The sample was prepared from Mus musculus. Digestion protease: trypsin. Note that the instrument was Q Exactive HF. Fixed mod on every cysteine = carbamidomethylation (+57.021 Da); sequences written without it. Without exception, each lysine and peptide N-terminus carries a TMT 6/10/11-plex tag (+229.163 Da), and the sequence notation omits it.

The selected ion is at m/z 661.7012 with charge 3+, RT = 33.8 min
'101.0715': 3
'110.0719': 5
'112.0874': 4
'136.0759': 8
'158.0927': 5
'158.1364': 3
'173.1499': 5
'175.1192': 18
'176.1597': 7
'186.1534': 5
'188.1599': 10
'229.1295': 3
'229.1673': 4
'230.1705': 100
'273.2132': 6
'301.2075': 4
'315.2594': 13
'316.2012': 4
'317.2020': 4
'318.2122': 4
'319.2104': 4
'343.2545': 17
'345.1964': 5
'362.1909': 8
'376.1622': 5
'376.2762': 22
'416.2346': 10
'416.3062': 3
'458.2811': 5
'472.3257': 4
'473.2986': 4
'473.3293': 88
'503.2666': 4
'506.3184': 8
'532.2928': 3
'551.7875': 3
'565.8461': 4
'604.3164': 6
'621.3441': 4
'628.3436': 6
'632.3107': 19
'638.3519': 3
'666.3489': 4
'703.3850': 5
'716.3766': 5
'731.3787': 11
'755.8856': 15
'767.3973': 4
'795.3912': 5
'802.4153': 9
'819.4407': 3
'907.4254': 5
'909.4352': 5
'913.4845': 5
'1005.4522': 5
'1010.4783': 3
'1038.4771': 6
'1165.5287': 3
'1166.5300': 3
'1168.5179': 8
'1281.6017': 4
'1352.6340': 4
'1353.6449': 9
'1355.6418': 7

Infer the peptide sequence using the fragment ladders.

Given a precursor m/z of 661.7012 and a charge of 3+, the neutral mass equals 1982.082 Da.

b-ion ladder, read starting at the N-terminus, from a single proton (1.007):
b1 343.2545: +342.2472 = L/I with the terminal +229.16
b2 506.3184: +163.0639 = Y
b3 666.3489: +160.0305 = C(+57.02)
b4 795.3912: +129.0423 = E
b5 909.4352: +114.0440 = N
b6 1038.4771: +129.0419 = E
Taking water and the last b ion from MH+ leaves 926.60 = an unresolved gap

From these steps alone: LYCENE[926.60 Da]. L = Leu or Ile.

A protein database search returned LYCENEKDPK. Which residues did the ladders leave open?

K[TMT6plex]DPK[TMT6plex] accounts for the 926.60 gap (calc. 926.595).
Its calculated mass is 1982.075 Da, and the precursor gives 1982.082.

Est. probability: 99%
Assigned peaks:
| m/z | ion |
|---|---|
| 136.0759 | immonium Y |
| 230.1705 | whole tag |
| 315.2594 | a1 |
| 343.2545 | b1 |
| 376.2762 | y1 |
| 473.3293 | y2 |
| 506.3184 | b2 |
| 638.3519 | a3 |
| 666.3489 | b3 |
| 716.3766 | internal NEKD |
| 755.8856 | b8 2+ |
| 767.3973 | a4 |
| 795.3912 | b4 |
| 909.4352 | b5 |
| 1010.4783 | a6 |
| 1038.4771 | b6 |